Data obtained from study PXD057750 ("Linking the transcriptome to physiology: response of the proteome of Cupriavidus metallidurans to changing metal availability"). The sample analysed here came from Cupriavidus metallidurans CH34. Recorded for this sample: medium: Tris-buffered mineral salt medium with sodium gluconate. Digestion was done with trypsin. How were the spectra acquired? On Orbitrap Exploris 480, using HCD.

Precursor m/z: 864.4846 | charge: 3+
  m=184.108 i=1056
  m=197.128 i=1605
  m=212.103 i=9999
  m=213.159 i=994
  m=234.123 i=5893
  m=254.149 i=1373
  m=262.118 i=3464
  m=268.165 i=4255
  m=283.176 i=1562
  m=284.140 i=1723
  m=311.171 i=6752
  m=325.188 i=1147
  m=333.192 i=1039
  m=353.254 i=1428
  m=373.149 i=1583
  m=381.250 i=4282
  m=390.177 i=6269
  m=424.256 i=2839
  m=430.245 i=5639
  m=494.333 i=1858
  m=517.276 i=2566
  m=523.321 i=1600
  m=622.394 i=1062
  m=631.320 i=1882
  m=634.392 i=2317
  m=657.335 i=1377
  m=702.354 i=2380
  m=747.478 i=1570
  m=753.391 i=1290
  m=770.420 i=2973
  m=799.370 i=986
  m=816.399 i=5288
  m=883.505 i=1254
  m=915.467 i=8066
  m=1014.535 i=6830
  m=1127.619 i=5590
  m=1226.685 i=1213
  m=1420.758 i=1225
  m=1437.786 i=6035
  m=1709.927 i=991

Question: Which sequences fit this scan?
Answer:
- NFQPVALIGTLPNVLVVNANSPWK (0.99)

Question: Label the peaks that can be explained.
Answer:
ion	m/z
int PN	212.10
y8	915.47
y9	1014.54
int PNV	311.17
b3	390.18
y13	1437.79
a2	234.12
y3	430.25
y10	1127.62
y7	816.40
int PVAL	381.25
int PVA	268.17
b2	262.12
b7	770.42
int LPNV	424.26
y4	517.28
y6	702.35
y5	631.32
int PVALI	494.33
int PW	284.14
int PV	197.13
int PNVLV	523.32
b3-NH3	373.15
b6	657.34
b7-NH3	753.39
b8	883.51
y13-NH3	1420.76
y11	1226.69
int QPV	325.19
int PNVLVV	622.39
int PN-CO	184.11
y2	333.19
int VL	213.16
y7-NH3	799.37

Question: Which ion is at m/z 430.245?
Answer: The annotation at m/z 430.245 is y3, which stands for the last 3 residues (PWK), charge 1+.

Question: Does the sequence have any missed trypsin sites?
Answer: Count: 0.

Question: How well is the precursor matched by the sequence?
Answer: Since the calculated m/z is 864.4830, the error works out to +1.9 ppm.

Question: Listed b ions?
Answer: b2, b3, b6, b7 and b8.